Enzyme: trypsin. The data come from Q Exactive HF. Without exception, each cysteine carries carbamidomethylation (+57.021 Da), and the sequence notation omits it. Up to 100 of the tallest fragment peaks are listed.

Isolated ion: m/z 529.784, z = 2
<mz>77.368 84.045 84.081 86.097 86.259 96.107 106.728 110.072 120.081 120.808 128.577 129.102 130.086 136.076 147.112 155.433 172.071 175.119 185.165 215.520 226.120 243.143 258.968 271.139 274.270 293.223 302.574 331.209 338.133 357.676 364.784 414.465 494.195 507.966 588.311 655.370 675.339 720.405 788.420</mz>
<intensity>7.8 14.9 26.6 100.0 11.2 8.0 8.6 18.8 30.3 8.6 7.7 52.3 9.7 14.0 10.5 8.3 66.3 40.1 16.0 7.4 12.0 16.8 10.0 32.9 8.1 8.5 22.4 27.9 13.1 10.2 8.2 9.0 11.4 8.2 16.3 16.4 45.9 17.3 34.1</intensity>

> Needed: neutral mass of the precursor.
1057.553 Da, i.e. (m/z − 1.00728) × 2.

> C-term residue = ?
R = arginine.

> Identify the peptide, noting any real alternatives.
{"GNVLSAADVGR": "99%"}

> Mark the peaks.
ion	m/z
imm(L/I)	86.097
b2	172.071
y7	675.339
y1	175.119
y8	788.420
b3	271.139
y3	331.209
a3	243.143
y6	588.311

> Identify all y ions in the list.
y1, y3, y6, y7 and y8.

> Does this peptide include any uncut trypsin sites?
Count: 0.